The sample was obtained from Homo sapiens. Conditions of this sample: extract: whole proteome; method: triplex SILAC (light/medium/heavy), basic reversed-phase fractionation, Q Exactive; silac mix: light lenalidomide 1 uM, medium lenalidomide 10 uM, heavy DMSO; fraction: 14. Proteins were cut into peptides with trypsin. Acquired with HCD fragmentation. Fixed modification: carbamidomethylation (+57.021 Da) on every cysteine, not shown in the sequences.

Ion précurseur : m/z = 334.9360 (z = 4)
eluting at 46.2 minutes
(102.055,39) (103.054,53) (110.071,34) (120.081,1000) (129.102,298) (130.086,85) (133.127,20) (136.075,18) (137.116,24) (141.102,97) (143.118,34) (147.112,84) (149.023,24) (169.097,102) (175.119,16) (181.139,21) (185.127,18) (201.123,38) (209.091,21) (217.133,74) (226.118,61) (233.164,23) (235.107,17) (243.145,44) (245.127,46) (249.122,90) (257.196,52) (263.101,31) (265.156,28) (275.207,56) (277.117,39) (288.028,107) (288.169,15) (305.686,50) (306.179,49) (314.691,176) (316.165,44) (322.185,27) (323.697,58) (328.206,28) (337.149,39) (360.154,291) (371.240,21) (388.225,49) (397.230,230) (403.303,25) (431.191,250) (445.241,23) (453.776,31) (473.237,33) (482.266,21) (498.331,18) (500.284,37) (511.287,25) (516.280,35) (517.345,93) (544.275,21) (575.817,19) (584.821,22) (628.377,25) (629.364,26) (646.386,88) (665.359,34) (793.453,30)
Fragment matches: 102.055 imm. E | 120.081 imm. F | 129.102 y1-H2O | 130.086 y1-NH3 | 141.102 a2 | 147.112 y1 | 169.097 b2 | 217.133 int. PF-CO | 235.107 int. FD-CO | 243.145 int. NK | 245.127 int. PF | 249.122 int. FE-CO | 257.196 y2-H2O | 263.101 int. FD | 265.156 y6^3+ | 275.207 y2 | 277.117 int. FE | 288.169 a3 | 314.691 y5-H2O^2+ | 316.165 b3 | 323.697 y5^2+ | 360.154 int. PFD | 371.240 int. NKK | 388.225 y6-H2O^2+ | 397.230 y6^2+ | 403.303 y3 | 431.191 b4 | 453.776 y7^2+ | 473.237 int. PFDL | 500.284 int. ENKK | 511.287 y8^2+ | 516.280 a5 | 517.345 y4 | 544.275 b5 | 575.817 y9-H2O^2+ | 584.821 y9^2+ | 628.377 y5-H2O | 629.364 y5-NH3 | 646.386 y5 | 793.453 y6
Suggested sequence: APFDLFENKKK
Est. probability: 0.99
Lower-ranked matches: -
Modifications: none
Mass error: -2.8 ppm
Matched intensity: 83%
Bonds covered: 9 of 10
Observed mass: 1335.715 Da
Order taken from the database: A1-P2